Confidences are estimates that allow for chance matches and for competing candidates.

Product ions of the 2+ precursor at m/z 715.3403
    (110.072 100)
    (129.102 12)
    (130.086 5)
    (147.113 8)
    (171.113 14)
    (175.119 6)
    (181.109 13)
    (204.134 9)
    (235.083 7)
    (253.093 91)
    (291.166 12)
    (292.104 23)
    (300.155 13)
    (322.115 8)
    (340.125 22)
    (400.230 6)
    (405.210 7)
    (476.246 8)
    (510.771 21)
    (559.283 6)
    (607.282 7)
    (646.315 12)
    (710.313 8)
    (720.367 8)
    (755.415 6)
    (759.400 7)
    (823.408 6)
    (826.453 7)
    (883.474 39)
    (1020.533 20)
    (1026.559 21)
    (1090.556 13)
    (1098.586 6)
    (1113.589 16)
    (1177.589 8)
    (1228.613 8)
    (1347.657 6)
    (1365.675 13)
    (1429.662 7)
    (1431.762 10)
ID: HDSPGLLSM[+15.9949]ANSGK
Confidence: 99%
Lower-ranked matches: none close
Elemental formula: C58H96N18O22S
Calculated monoisotopic mass: 1428.6667 Da
Error: -0.5 ppm
Matched intensity: 67%
Bond coverage: 9 of 13
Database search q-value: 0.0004
Measured neutral mass: 1428.666 Da
Matched peaks: 110.072 Imm-H | 129.102 y1-H2O | 130.086 y1-NH3 | 147.113 y1 | 171.113 GL internal | 204.134 y2 | 235.083 b2-H2O | 253.093 b2 | 291.166 y3 | 322.115 b3-H2O | 340.125 b3 | 405.210 y4 | 476.246 y5 | 559.283 y6-CH4SO | 607.282 b6 | 646.315 y7-CH4SO | 710.313 y7 | 720.367 b7 | 759.400 y8-CH4SO | 1026.559 y11-CH4SO | 1090.556 y11 | 1113.589 y12-CH4SO | 1177.589 y12 | 1228.613 y13-CH4SO

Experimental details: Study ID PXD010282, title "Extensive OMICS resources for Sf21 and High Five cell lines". The study's record names Spodoptera frugiperda and Trichoplusia ni. Conditions of this sample: strain: Sf21; material: cells; extract: tryptic peptides, high pH reversed-phase prefractionated; method: MaxQuant Andromeda peak list, HCD FTMS. Digested with trypsin. Multiply charged fragments may be listed at their singly charged m/z, since the data were charge-deconvoluted.